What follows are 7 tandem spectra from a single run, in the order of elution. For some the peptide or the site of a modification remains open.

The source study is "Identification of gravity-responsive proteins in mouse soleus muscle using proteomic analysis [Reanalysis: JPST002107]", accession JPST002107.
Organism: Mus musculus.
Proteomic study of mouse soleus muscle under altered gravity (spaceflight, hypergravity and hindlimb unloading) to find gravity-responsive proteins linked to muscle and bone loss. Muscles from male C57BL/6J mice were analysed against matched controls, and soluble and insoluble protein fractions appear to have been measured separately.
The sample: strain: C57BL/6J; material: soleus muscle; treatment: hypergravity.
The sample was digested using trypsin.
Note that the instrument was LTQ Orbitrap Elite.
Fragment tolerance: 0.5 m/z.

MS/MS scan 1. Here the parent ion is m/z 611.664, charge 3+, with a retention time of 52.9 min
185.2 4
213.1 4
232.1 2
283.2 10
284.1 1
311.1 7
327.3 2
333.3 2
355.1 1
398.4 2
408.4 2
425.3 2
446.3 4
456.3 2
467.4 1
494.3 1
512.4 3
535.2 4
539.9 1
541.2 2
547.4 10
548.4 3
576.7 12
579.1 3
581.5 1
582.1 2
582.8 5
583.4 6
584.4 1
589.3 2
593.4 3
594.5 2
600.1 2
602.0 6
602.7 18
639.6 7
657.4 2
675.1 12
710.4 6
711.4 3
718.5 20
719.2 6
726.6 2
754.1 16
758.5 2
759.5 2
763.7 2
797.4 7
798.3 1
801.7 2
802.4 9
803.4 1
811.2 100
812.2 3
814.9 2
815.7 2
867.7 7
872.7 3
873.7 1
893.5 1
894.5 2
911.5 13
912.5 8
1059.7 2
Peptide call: VLNASAIP[Oxidation]EGQFIDSKK (leaning)
Measured neutral mass: 1831.970 Da
Ions assigned:
185.2 4 a_2+
213.1 4 b_2+
232.1 2 unknown
283.2 10 unknown
284.1 1 unknown
311.1 7 unknown
327.3 2 b_3+
333.3 2 unknown
355.1 1 unknown
398.4 2 b_4+
408.4 2 unknown
425.3 2 unknown
446.3 4 unknown
456.3 2 unknown
467.4 1 unknown
494.3 1 unknown
512.4 3 unknown
535.2 4 unknown
539.9 1 unknown
541.2 2 unknown
547.4 10 unknown
548.4 3 unknown
576.7 12 unknown
579.1 3 unknown
581.5 1 unknown
582.1 2 unknown
582.8 5 y_10++
583.4 6 unknown
584.4 1 unknown
589.3 2 unknown
593.4 3 unknown
594.5 2 unknown
600.1 2 unknown
602.0 6 unknown
602.7 18 unknown
639.6 7 y_11++
657.4 2 unknown
675.1 12 y_12++
710.4 6 unknown
711.4 3 unknown
718.5 20 y_13++
719.2 6 unknown
726.6 2 unknown
754.1 16 y_14++
758.5 2 unknown
759.5 2 unknown
763.7 2 unknown
797.4 7 unknown
798.3 1 unknown
801.7 2 unknown
802.4 9 y_15-NH3++ or y_15-H2O++
803.4 1 unknown
811.2 100 y_15++
812.2 3 unknown
814.9 2 unknown
815.7 2 unknown
867.7 7 y_16++
872.7 3 unknown
873.7 1 unknown
893.5 1 unknown
894.5 2 unknown
911.5 13 b_9+
912.5 8 b_9+ isotope
1059.7 2 unknown

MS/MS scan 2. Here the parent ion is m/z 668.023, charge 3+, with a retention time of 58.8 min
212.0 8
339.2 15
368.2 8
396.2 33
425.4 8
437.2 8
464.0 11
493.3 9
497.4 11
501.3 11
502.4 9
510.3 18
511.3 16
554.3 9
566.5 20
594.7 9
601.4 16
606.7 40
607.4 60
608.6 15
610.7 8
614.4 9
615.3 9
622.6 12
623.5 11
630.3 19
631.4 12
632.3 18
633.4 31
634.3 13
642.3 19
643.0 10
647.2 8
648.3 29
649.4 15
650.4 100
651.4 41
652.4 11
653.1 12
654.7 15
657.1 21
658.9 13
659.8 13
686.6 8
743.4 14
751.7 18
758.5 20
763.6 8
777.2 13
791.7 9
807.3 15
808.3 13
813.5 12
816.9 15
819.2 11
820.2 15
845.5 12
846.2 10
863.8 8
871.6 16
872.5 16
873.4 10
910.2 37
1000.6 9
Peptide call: ALKDEEKM[Carbamidomethyl]ELQEIQLK (doubtful); alternatively [Carbamidomethyl]-ALKDEEKMELQEIQLK (doubtful); alternatively ALK[Carbamidomethyl]DEEKMELQEIQLK (doubtful)
The doubt is over which residue is modified.
Measured neutral mass: 2001.047 Da
Ions assigned under the best match:
212.0 8 unknown
339.2 15 unknown
368.2 8 unknown
396.2 33 unknown
425.4 8 unknown
437.2 8 unknown
464.0 11 unknown
493.3 9 unknown
497.4 11 unknown
501.3 11 unknown
502.4 9 unknown
510.3 18 unknown
511.3 16 unknown
554.3 9 unknown
566.5 20 b_9++
594.7 9 unknown
601.4 16 unknown
606.7 40 y_14+++
607.4 60 unknown
608.6 15 unknown
610.7 8 unknown
614.4 9 unknown
615.3 9 unknown
622.6 12 unknown
623.5 11 unknown
630.3 19 y_5+
631.4 12 unknown
632.3 18 unknown
633.4 31 unknown
634.3 13 unknown
642.3 19 unknown
643.0 10 unknown
647.2 8 unknown
648.3 29 unknown
649.4 15 unknown
650.4 100 unknown
651.4 41 unknown
652.4 11 unknown
653.1 12 unknown
654.7 15 unknown
657.1 21 unknown
658.9 13 y_10++
659.8 13 unknown
686.6 8 unknown
743.4 14 unknown
751.7 18 b_12++
758.5 20 y_6+
763.6 8 unknown
777.2 13 unknown
791.7 9 unknown
807.3 15 unknown
808.3 13 unknown
813.5 12 unknown
816.9 15 unknown
819.2 11 unknown
820.2 15 unknown
845.5 12 y_13++
846.2 10 unknown
863.8 8 unknown
871.6 16 y_7+
872.5 16 unknown
873.4 10 unknown
910.2 37 unknown
1000.6 9 y_8+

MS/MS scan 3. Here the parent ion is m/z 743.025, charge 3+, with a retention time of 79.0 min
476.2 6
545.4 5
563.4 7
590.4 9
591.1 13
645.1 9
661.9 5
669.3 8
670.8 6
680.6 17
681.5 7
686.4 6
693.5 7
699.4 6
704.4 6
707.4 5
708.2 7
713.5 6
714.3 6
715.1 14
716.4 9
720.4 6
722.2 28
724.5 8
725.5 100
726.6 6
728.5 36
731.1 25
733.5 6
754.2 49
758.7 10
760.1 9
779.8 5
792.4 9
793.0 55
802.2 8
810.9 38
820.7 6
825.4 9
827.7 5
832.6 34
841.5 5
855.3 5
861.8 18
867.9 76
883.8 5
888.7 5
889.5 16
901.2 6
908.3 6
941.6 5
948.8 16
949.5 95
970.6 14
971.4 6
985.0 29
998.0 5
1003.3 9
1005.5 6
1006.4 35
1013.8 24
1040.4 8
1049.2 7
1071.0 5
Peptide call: SNGAYNIFANDRESIEN[Deamidated]LAK (tentative); alternatively SNGAYNIFAN[Deamidated]DRESIENLAK (doubtful)
The doubt is over which residue is modified.
Protein match: Nidogen-1 (Nid1, P10493); Position in protein: 232-251; Measured neutral mass: 2226.053 Da
Ions assigned under the best match:
476.2 6 unknown
545.4 5 unknown
563.4 7 unknown
590.4 9 unknown
591.1 13 unknown
645.1 9 y_11++
661.9 5 unknown
669.3 8 unknown
670.8 6 unknown
680.6 17 unknown
681.5 7 unknown
686.4 6 unknown
693.5 7 unknown
699.4 6 unknown
704.4 6 unknown
707.4 5 unknown
708.2 7 unknown
713.5 6 unknown
714.3 6 unknown
715.1 14 unknown
716.4 9 unknown
720.4 6 b_7+
722.2 28 unknown
724.5 8 unknown
725.5 100 unknown
726.6 6 unknown
728.5 36 unknown
731.1 25 unknown
733.5 6 unknown
754.2 49 y_13++
758.7 10 unknown
760.1 9 unknown
779.8 5 unknown
792.4 9 unknown
793.0 55 unknown
802.2 8 unknown
810.9 38 y_14++
820.7 6 unknown
825.4 9 unknown
827.7 5 unknown
832.6 34 unknown
841.5 5 unknown
855.3 5 unknown
861.8 18 unknown
867.9 76 y_15++
883.8 5 unknown
888.7 5 unknown
889.5 16 unknown
901.2 6 unknown
908.3 6 unknown
941.6 5 unknown
948.8 16 unknown
949.5 95 unknown
970.6 14 unknown
971.4 6 unknown
985.0 29 y_17++
998.0 5 unknown
1003.3 9 unknown
1005.5 6 unknown
1006.4 35 unknown
1013.8 24 y_18++
1040.4 8 unknown
1049.2 7 unknown
1071.0 5 unknown

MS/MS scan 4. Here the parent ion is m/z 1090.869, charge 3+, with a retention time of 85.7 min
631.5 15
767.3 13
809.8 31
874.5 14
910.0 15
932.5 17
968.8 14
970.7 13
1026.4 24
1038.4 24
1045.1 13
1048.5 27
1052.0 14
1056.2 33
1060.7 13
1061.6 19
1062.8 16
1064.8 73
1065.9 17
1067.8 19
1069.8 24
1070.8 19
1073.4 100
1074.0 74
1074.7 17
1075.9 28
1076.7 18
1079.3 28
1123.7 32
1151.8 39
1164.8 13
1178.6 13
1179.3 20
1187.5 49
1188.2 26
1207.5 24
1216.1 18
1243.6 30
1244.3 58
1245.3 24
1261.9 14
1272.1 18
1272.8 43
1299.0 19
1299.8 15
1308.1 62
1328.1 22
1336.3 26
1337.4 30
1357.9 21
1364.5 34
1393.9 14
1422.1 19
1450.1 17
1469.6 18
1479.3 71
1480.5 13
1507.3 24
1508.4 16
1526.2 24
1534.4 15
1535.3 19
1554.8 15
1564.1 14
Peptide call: EKND[Carbamidomethyl]LQLQVQAEAEGLADAEERC[Carbamidomethyl]DQLIK (doubtful); alternatively EK[Carbamidomethyl]NDLQLQVQAEAEGLADAEERC[Carbamidomethyl]DQLIK (doubtful); alternatively [Carbamidomethyl]-EKNDLQLQVQAEAEGLADAEERC[Carbamidomethyl]DQLIK (doubtful)
The doubt is over which residue is modified.
Measured neutral mass: 3269.585 Da
Ions assigned under the best match:
631.5 15 y_10++
767.3 13 b_6-H2O+
809.8 31 y_14++
874.5 14 unknown
910.0 15 unknown
932.5 17 y_7+
968.8 14 unknown
970.7 13 unknown
1026.4 24 b_8+
1038.4 24 unknown
1045.1 13 unknown
1048.5 27 unknown
1052.0 14 unknown
1056.2 33 unknown
1060.7 13 unknown
1061.6 19 y_8+
1062.8 16 unknown
1064.8 73 unknown
1065.9 17 unknown
1067.8 19 unknown
1069.8 24 unknown
1070.8 19 unknown
1073.4 100 y_19++
1074.0 74 unknown
1074.7 17 unknown
1075.9 28 unknown
1076.7 18 unknown
1079.3 28 unknown
1123.7 32 unknown
1151.8 39 unknown
1164.8 13 unknown
1178.6 13 unknown
1179.3 20 unknown
1187.5 49 y_21++
1188.2 26 unknown
1207.5 24 unknown
1216.1 18 unknown
1243.6 30 y_22++
1244.3 58 unknown
1245.3 24 unknown
1261.9 14 unknown
1272.1 18 unknown
1272.8 43 unknown
1299.0 19 unknown
1299.8 15 unknown
1308.1 62 y_23++
1328.1 22 b_23++
1336.3 26 unknown
1337.4 30 unknown
1357.9 21 unknown
1364.5 34 y_24++
1393.9 14 unknown
1422.1 19 unknown
1450.1 17 y_25++ or b_25++
1469.6 18 unknown
1479.3 71 unknown
1480.5 13 unknown
1507.3 24 y_26++
1508.4 16 unknown
1526.2 24 unknown
1534.4 15 unknown
1535.3 19 unknown
1554.8 15 unknown
1564.1 14 unknown

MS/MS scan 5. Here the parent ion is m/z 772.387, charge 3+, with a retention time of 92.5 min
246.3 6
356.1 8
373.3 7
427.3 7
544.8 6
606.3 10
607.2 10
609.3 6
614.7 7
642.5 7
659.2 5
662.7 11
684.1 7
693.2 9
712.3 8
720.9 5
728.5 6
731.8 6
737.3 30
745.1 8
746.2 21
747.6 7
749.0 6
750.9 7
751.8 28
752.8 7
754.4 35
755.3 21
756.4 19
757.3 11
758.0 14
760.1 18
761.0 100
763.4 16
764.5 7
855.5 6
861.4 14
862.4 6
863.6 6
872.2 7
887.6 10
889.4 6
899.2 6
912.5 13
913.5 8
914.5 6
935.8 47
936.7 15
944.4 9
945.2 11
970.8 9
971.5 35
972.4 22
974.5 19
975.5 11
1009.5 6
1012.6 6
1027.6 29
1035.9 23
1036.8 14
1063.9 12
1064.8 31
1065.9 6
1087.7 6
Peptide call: QNK[Carbamidomethyl]DLMELQALIDSHFEAR (doubtful); alternatively [Carbamidomethyl]-QNKDLMELQALIDSHFEAR (doubtful); alternatively QNKDLM[Carbamidomethyl]ELQALIDSHFEAR (doubtful); alternatively QNKDLME[Carbamidomethyl]LQALIDSHFEAR (doubtful)
The doubt is over which residue is modified.
Measured neutral mass: 2314.139 Da
Ions assigned under the best match:
246.3 6 y_2+
356.1 8 unknown
373.3 7 unknown
427.3 7 unknown
544.8 6 unknown
606.3 10 unknown
607.2 10 unknown
609.3 6 unknown
614.7 7 unknown
642.5 7 unknown
659.2 5 y_5+
662.7 11 unknown
684.1 7 unknown
693.2 9 unknown
712.3 8 unknown
720.9 5 unknown
728.5 6 unknown
731.8 6 unknown
737.3 30 unknown
745.1 8 unknown
746.2 21 y_6+
747.6 7 unknown
749.0 6 unknown
750.9 7 unknown
751.8 28 unknown
752.8 7 unknown
754.4 35 unknown
755.3 21 unknown
756.4 19 unknown
757.3 11 unknown
758.0 14 unknown
760.1 18 unknown
761.0 100 unknown
763.4 16 unknown
764.5 7 unknown
855.5 6 unknown
861.4 14 y_7+
862.4 6 y_7+ isotope
863.6 6 unknown
872.2 7 unknown
887.6 10 unknown
889.4 6 unknown
899.2 6 unknown
912.5 13 unknown
913.5 8 unknown
914.5 6 unknown
935.8 47 unknown
936.7 15 unknown
944.4 9 y_16++
945.2 11 unknown
970.8 9 b_16++
971.5 35 unknown
972.4 22 unknown
974.5 19 y_8+
975.5 11 y_8+ isotope
1009.5 6 unknown
1012.6 6 unknown
1027.6 29 unknown
1035.9 23 b_17++
1036.8 14 unknown
1063.9 12 unknown
1064.8 31 unknown
1065.9 6 unknown
1087.7 6 y_9+

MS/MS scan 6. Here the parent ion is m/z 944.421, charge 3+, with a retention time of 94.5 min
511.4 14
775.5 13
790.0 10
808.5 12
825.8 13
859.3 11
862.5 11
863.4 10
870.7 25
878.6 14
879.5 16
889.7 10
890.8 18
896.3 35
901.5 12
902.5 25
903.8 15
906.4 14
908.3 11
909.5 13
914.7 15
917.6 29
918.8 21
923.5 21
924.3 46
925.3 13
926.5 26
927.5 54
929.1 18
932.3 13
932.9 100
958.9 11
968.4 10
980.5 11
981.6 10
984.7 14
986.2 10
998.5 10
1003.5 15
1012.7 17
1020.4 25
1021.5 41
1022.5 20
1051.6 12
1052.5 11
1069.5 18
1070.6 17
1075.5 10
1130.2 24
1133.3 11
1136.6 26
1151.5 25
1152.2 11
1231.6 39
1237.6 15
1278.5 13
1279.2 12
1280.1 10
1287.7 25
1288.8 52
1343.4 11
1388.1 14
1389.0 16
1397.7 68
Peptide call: EKLC[Carbamidomethyl]YVALDFENEMATAASSSSLEK, carrying a calcium ion in place of two protons (+37.947 Da) at an undetermined site (fairly confident)
Measured neutral mass: 2830.241 Da
Ions assigned:
511.4 14 unknown
775.5 13 unknown
790.0 10 unknown
808.5 12 y_8+
825.8 13 unknown
859.3 11 unknown
862.5 11 unknown
863.4 10 unknown
870.7 25 y_16++
878.6 14 unknown
879.5 16 y_9+
889.7 10 unknown
890.8 18 b_14++
896.3 35 unknown
901.5 12 unknown
902.5 25 unknown
903.8 15 unknown
906.4 14 unknown
908.3 11 unknown
909.5 13 unknown
914.7 15 unknown
917.6 29 unknown
918.8 21 unknown
923.5 21 unknown
924.3 46 unknown
925.3 13 unknown
926.5 26 b_15++
927.5 54 unknown
929.1 18 unknown
932.3 13 unknown
932.9 100 unknown
958.9 11 unknown
968.4 10 unknown
980.5 11 y_10+
981.6 10 unknown
984.7 14 y_18++
986.2 10 unknown
998.5 10 unknown
1003.5 15 unknown
1012.7 17 b_17++
1020.4 25 unknown
1021.5 41 unknown
1022.5 20 unknown
1051.6 12 y_11+
1052.5 11 unknown
1069.5 18 y_20++
1070.6 17 unknown
1075.5 10 b_9-NH3+
1130.2 24 unknown
1133.3 11 unknown
1136.6 26 unknown
1151.5 25 unknown
1152.2 11 unknown
1231.6 39 unknown
1237.6 15 unknown
1278.5 13 b_23++ or y_23-H2O++
1279.2 12 unknown
1280.1 10 unknown
1287.7 25 y_23++
1288.8 52 unknown
1343.4 11 unknown
1388.1 14 unknown
1389.0 16 unknown
1397.7 68 unknown

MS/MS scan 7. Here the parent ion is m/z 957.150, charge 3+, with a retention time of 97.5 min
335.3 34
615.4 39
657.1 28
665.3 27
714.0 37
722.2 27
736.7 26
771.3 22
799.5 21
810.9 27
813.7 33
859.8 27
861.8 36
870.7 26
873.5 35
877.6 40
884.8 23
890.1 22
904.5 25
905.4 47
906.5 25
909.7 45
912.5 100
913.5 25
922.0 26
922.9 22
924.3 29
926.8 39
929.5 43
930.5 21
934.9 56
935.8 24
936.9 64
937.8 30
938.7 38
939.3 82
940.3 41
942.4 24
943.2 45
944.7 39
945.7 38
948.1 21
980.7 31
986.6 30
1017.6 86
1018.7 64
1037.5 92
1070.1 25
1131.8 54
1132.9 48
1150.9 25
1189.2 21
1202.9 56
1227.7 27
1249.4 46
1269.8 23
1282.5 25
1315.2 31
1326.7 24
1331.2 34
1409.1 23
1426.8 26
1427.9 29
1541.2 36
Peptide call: [Carbamyl]-DQTPGKGTLEDQIIQANPALEAFGNAK (doubtful); alternatively DQTPGK[Carbamyl]GTLEDQIIQANPALEAFGNAK (doubtful)
The doubt is over which residue is modified.
Measured neutral mass: 2868.428 Da
Ions assigned under the best match:
335.3 34 unknown
615.4 39 unknown
657.1 28 unknown
665.3 27 unknown
714.0 37 b_13++
722.2 27 unknown
736.7 26 y_7+
771.3 22 unknown
799.5 21 unknown
810.9 27 unknown
813.7 33 unknown
859.8 27 unknown
861.8 36 unknown
870.7 26 unknown
873.5 35 unknown
877.6 40 unknown
884.8 23 unknown
890.1 22 unknown
904.5 25 unknown
905.4 47 unknown
906.5 25 unknown
909.7 45 unknown
912.5 100 unknown
913.5 25 unknown
922.0 26 unknown
922.9 22 unknown
924.3 29 unknown
926.8 39 unknown
929.5 43 unknown
930.5 21 unknown
934.9 56 unknown
935.8 24 unknown
936.9 64 unknown
937.8 30 unknown
938.7 38 unknown
939.3 82 unknown
940.3 41 unknown
942.4 24 unknown
943.2 45 unknown
944.7 39 unknown
945.7 38 unknown
948.1 21 unknown
980.7 31 unknown
986.6 30 unknown
1017.6 86 y_10+
1018.7 64 y_10+ isotope
1037.5 92 unknown
1070.1 25 unknown
1131.8 54 y_11+
1132.9 48 y_11+ isotope
1150.9 25 unknown
1189.2 21 unknown
1202.9 56 y_12+
1227.7 27 unknown
1249.4 46 unknown
1269.8 23 b_24++
1282.5 25 unknown
1315.2 31 unknown
1326.7 24 b_25++
1331.2 34 unknown
1409.1 23 unknown
1426.8 26 b_13+
1427.9 29 b_13+ isotope
1541.2 36 unknown